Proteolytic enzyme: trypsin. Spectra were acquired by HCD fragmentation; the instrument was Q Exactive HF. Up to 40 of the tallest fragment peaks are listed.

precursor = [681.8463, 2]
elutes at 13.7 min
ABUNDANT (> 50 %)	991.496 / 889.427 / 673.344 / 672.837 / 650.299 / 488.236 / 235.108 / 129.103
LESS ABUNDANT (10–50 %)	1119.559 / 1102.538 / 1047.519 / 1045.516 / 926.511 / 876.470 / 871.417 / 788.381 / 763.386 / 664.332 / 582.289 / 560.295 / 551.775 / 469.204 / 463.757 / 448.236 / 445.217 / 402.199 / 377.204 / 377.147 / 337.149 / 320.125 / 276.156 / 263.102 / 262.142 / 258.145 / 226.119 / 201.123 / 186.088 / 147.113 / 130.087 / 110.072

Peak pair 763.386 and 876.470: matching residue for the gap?
The spacing comes out at 113.084. That corresponds to leucine or isoleucine (L/I), residue mass 113.084.

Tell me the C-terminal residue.
Lysine (K).

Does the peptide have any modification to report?
No reportable modification.

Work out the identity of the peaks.
ion	m/z
y1 +K	147.113
y2 +E	276.156
y3 +T	377.204
y6 +SDA	650.299
y7 +I	763.386
y8 +L	876.470
y9 +D	991.496
y10++ +K	560.295
y1-H2O	129.103
y1-NH3	130.087
y2-H2O	258.145
b4-H2O	469.204
b5-H2O	582.289
prec-H2O++	672.837
prec-H2O++ M+1	673.344

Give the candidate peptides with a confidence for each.
ENKDLISDATEK 90%

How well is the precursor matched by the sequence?
The calculated m/z is 681.8410, so the error is +7.8 ppm.

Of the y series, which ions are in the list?
y1, y2, y3, y6, y7, y8, y9 and y10.